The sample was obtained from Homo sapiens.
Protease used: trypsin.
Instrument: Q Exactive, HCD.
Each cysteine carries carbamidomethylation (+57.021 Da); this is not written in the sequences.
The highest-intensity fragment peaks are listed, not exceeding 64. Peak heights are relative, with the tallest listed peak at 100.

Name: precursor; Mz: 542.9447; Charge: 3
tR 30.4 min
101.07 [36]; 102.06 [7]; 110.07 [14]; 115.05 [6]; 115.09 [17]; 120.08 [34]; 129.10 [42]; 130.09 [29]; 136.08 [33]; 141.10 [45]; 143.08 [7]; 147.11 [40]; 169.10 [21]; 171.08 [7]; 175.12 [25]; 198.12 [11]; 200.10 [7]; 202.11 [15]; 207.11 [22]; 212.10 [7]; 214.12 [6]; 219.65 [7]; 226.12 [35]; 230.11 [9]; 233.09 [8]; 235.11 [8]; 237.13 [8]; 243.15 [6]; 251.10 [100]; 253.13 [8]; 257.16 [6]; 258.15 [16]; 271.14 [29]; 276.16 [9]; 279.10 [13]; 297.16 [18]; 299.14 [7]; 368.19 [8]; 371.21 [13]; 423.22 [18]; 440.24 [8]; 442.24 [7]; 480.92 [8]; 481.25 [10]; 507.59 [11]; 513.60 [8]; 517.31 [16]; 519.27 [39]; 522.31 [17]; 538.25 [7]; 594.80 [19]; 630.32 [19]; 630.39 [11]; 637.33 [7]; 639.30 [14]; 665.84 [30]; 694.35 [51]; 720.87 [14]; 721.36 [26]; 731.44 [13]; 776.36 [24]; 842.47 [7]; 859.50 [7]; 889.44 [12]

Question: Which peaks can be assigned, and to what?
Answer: y1 +K = 147.11 | y2 +E = 276.16 | y3 +F = 423.22 | y4 +D = 538.25 | y5 +T = 639.30 | y6 +H = 776.36 | y7 +I = 889.44 | y9^2 +GK[+114.0429] = 594.80 | y10^2 +A = 630.32 | y11^2 +A = 665.84 | y13^3 +PQ = 519.27 | b2 +AP = 169.10 | b3 +Q = 297.16 | b4 +A = 368.19 | y1-18 = 129.10 | y1-17 = 130.09 | y2-18 = 258.15 | y12-18^2 = 720.87 | b7-17 = 721.36 | a2 = 141.10 | internal-AAG = 200.10 | internal-QAA = 271.14 | internal-AGK[+114.0429] = 371.21 | internal-AAGK[+114.0429] = 442.24 | immonium Q = 101.07 | immonium E = 102.06 | immonium H = 110.07 | immonium F = 120.08

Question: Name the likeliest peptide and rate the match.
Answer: APQAAGK[+114.0429]IHTDFEK (very strong)